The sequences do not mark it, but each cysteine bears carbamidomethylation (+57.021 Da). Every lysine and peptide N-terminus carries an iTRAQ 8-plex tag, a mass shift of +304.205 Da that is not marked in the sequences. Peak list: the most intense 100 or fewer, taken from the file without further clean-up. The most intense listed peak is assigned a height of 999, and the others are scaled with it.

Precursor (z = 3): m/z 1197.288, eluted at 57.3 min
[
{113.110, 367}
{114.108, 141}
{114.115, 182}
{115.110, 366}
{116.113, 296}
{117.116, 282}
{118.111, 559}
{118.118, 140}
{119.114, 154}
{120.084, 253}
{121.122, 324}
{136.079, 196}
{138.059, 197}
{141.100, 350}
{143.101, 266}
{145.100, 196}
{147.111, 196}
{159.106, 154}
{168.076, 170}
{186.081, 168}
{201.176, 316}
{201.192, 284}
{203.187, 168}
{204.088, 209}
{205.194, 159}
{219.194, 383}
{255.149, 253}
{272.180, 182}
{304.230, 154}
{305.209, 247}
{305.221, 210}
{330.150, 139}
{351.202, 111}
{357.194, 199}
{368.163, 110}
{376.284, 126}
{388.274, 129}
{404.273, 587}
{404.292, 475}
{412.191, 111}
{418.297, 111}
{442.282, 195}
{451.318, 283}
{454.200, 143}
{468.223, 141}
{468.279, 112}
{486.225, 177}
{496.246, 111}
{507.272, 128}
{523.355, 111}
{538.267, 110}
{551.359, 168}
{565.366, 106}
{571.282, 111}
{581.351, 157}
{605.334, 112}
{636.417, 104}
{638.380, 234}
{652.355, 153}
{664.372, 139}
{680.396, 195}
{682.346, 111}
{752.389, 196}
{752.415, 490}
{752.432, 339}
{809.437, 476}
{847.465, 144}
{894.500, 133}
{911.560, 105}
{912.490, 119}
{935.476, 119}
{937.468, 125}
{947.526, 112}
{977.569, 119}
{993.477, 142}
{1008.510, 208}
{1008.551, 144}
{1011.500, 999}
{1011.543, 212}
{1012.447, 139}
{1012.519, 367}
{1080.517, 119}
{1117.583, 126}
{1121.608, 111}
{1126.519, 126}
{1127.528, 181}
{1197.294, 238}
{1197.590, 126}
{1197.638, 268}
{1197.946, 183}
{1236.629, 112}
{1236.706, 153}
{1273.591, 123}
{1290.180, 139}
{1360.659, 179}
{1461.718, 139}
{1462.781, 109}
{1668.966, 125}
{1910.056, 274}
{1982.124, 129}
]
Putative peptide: VFEEAGALDKLEAFTSFN(deam)GSDFYGLPR
Match confidence: 99%
Could also be: none
Calculated mass: 3588.8238 Da
Cleavages seen: 15 of 26
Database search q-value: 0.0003
Order not shown by the fragments: A5-A7, L11-A13, F14-S16, G19-D21, G24-R27
Ions assigned: {"113.110": "tag reporter", "114.108": "tag reporter", "114.115": "tag reporter", "115.110": "tag reporter", "116.113": "tag reporter", "117.116": "tag reporter", "118.111": "tag reporter", "118.118": "tag reporter", "119.114": "tag reporter", "121.122": "tag reporter", "136.079": "Imm-Y", "255.149": "y(2)-NH3", "368.163": "int FYG", "376.284": "a(1)", "404.273": "b(1)", "442.282": "y(4)", "523.355": "a(2)", "551.359": "b(2)", "605.334": "y(5)", "680.396": "b(3)", "752.415": "y(6)", "809.437": "b(4)", "947.526": "b(12)-NH3 2+", "993.477": "y(9)-H2O", "1008.551": "b(7)", "1011.500": "y(9)", "1121.608": "b(8)", "1126.519": "y(10)", "1197.294": "precursor 3+", "1197.638": "precursor 3+ isotope", "1236.629": "b(9)", "1273.591": "y(11)", "1290.180": "b(18) 2+", "1668.966": "b(10)", "1982.124": "b(13)"}

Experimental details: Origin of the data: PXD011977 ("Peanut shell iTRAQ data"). The sample derives from Arachis hypogaea. Experimental condition: run type: fraction series; material: shell; extract: high-pH reversed-phase peptide fraction; itraq channels: mixed treatment conditions. Digestion protease: trypsin. Which instrument? TripleTOF 5600.